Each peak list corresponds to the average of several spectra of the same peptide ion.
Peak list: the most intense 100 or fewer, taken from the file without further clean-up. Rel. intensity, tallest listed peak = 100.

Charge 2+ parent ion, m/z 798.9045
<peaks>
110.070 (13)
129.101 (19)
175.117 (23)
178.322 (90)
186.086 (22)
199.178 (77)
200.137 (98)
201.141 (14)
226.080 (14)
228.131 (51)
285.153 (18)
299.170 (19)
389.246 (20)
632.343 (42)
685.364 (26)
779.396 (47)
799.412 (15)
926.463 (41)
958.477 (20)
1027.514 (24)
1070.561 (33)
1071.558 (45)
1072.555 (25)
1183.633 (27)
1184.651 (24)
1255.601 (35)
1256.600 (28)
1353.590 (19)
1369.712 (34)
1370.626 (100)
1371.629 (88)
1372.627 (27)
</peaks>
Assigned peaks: 175.117 y1+ +R, 389.246 y3+ +TI, 632.343 y5+ +QD, 779.396 y6+ +F, 926.463 y7+ +F, 1027.514 y8+ +T, 1255.601 y11+ +GGN, 1370.626 y12+ +D, 1353.590 y12-NH3+, 199.178 a2+, 1256.600 y11+ iso1, 1371.629 y12+ iso1, 1372.627 y12+ iso2
Best hit: IIDGGNTFFQDTIR
Confidence in the match: very strong, 99%
Other candidates: none
Theoretical neutral mass: 1595.7944 Da
Protein's organism: Escherichia coli
Order taken from the database: G4-N6, Q10-D11, T12-I13

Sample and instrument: Species: Escherichia coli. Spectra were acquired by HCD fragmentation.